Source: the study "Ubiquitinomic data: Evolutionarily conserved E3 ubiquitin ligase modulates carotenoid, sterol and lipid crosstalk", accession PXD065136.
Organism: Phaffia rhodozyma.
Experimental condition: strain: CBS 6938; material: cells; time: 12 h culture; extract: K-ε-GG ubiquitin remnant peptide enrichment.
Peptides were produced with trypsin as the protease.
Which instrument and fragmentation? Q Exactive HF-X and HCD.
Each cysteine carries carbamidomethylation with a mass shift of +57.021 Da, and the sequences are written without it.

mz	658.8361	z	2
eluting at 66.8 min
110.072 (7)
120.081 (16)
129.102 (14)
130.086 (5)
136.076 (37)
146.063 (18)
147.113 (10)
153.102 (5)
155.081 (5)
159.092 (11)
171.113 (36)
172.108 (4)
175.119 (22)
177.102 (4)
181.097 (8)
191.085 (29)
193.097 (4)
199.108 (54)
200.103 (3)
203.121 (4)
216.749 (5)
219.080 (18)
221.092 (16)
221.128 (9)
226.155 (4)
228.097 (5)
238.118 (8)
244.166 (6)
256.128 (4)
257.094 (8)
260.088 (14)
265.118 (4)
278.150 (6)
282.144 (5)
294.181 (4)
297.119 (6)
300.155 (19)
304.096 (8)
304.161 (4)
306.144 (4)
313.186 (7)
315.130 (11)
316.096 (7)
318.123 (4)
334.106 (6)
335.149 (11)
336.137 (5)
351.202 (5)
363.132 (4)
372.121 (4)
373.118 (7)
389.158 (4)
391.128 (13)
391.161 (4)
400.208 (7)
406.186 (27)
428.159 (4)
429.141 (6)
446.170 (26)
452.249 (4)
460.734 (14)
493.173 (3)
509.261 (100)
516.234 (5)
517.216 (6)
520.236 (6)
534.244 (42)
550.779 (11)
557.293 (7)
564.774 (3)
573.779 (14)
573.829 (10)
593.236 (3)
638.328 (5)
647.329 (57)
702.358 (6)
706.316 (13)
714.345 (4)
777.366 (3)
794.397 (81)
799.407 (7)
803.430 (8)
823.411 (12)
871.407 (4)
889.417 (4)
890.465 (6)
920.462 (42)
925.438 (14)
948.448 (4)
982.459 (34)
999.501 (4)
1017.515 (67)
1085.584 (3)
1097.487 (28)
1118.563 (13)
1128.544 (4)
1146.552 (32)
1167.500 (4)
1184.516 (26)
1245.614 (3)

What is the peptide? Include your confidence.
1. TPTPPGQWTGFK: high, 99%

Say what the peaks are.
120.081 is F immonium, 129.102 is y1-H2O, 130.086 is y1-NH3, 147.113 is y1, 159.092 is W immonium, 171.113 is a2, 181.097 is b2-H2O, 199.108 is b2, 282.144 is b3-H2O, 294.181 is y2, 300.155 is b3, 306.144 is int TGF, 351.202 is y3, 452.249 is y4, 460.734 is y8^2, 509.261 is y9^2, 550.779 is y10-H2O^2, 638.328 is y5, 823.411 is y7, 920.462 is y8, 999.501 is y9-H2O, 1017.515 is y9, 1118.563 is y10
Probable co-eluting peptide: MSDGMFLQACR, 2+, precursor 658.28. Ions: 175.119 is y1, 219.080 is b2, 334.106 is b3, 335.149 is y2, 391.128 is b4, 406.186 is y3, 534.244 is y4, 647.329 is y5, 794.397 is y6, 925.438 is y7, 982.459 is y8, 1097.487 is y9, 1184.516 is y10